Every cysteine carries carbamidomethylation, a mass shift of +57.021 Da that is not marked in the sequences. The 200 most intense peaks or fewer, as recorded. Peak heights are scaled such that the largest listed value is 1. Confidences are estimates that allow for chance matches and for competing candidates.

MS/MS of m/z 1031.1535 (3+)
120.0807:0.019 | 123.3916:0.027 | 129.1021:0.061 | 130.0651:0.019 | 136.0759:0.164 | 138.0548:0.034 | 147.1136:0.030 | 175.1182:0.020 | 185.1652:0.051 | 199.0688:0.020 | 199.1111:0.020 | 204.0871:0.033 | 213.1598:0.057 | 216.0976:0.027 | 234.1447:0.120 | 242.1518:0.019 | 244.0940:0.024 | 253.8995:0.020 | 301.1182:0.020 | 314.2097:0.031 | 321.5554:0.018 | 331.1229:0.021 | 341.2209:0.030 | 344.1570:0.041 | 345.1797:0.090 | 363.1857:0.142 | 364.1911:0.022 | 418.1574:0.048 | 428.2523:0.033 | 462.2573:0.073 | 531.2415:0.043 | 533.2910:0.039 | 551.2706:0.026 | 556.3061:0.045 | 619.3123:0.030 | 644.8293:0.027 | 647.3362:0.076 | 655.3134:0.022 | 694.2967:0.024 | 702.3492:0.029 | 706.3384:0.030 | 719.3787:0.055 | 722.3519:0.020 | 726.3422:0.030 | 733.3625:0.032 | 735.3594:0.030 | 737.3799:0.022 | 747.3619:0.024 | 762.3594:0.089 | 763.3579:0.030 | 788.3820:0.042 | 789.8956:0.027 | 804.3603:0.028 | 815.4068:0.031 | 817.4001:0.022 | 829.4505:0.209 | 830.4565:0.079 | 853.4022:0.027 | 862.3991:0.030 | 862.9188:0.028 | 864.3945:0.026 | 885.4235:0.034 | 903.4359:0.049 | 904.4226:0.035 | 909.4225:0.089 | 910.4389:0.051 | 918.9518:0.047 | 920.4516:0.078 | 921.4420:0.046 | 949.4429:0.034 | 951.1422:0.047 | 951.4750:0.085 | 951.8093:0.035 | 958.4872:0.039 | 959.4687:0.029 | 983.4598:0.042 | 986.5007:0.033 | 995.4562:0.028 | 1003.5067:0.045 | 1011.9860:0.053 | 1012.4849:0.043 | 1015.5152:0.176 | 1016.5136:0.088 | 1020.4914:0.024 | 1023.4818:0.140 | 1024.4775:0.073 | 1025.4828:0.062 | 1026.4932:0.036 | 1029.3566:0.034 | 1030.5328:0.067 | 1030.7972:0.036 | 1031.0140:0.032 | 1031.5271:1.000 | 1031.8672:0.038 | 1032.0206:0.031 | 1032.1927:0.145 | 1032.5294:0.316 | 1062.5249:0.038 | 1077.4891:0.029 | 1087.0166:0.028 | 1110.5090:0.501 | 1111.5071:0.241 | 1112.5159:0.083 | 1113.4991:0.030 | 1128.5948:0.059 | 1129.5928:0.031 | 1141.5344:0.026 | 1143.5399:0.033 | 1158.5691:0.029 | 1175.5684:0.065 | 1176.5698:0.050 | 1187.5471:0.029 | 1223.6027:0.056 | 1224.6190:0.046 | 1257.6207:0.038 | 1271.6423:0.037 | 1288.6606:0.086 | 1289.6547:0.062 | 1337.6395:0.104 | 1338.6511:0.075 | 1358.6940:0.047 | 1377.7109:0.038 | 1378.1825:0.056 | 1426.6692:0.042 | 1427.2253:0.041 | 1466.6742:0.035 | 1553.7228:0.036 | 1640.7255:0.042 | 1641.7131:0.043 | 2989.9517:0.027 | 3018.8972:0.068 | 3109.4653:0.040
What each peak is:
| m/z | ion |
|---|---|
| 147.1136 | y1 |
| 234.1447 | y2 |
| 363.1857 | y3 |
| 462.2573 | y4 |
| 533.2910 | y5 |
| 647.3362 | y6 |
| 762.3594 | y7 |
| 909.4225 | y8 |
| 1023.4818 | y9 |
| 1110.5090 | y10 |
| 1223.6027 | y11 |
| 1337.6395 | y12 |
| 1466.6742 | y13 |
| 1553.7228 | y14 |
| 1640.7255 | y15 |
| 213.1598 | b2 |
| 314.2097 | b3 |
| 428.2523 | b4 |
| 556.3061 | b5 |
| 719.3787 | b6 |
| 920.4516 | b8 |
| 1175.5684 | b11 |
| 1288.6606 | b12 |
| 129.1021 | y1-H2O |
| 345.1797 | y3-H2O |
| 1077.4891 | y20-H2O^2 |
| 702.3492 | b6-NH3 |
| 815.4068 | b7-H2O |
| 903.4359 | b8-NH3 |
| 1271.6423 | b12-NH3 |
| 185.1652 | a2 |
| 216.0976 | internal TN |
| 244.0940 | internal EN |
| 331.1229 | internal SEN |
| 344.1570 | internal TNQ |
| 418.1574 | internal SSEN |
| 619.3123 | internal PTGLYS |
| 120.0807 | immonium F |
| 136.0759 | immonium Y |
| 364.1911 | y3+i |
| 763.3579 | y7+i |
| 1024.4775 | y9+i |
| 1025.4828 | y9+2i |
| 1026.4932 | y9+3i |
| 1111.5071 | y10+i |
| 1112.5159 | y10+2i |
| 1176.5698 | b11+i |
| 1289.6547 | b12+i |
| 1338.6511 | y12+i |
Ranking:
  VITNQYNSPTGLYSSENISNFN[Deamidated]NAVESK (98%)
Chemical formula: C133H203N35O50
Calculated monoisotopic mass: 3090.4418 Da
Error: -1.0 ppm
From protein: PDZ and LIM domain protein 1 (Pdlim1, O70400)
Position in protein: 137-164
Taxon: Mus musculus
Residues the ladder does not order: V1-I2, N7-S8, P9-G11

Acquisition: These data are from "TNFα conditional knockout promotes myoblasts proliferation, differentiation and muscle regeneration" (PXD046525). Sample origin: Mus musculus. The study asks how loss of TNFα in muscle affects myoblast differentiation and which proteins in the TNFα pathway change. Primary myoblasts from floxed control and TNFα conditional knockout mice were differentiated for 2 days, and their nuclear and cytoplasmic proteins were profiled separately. Sample details: material: primary myoblasts; genotype: floxed control (Tnf flox); time: 2 days differentiation; extract: cytoplasmic protein fraction. Digested with trypsin. Tandem mass spectra were obtained on Orbitrap Exploris 480 by means of HCD fragmentation.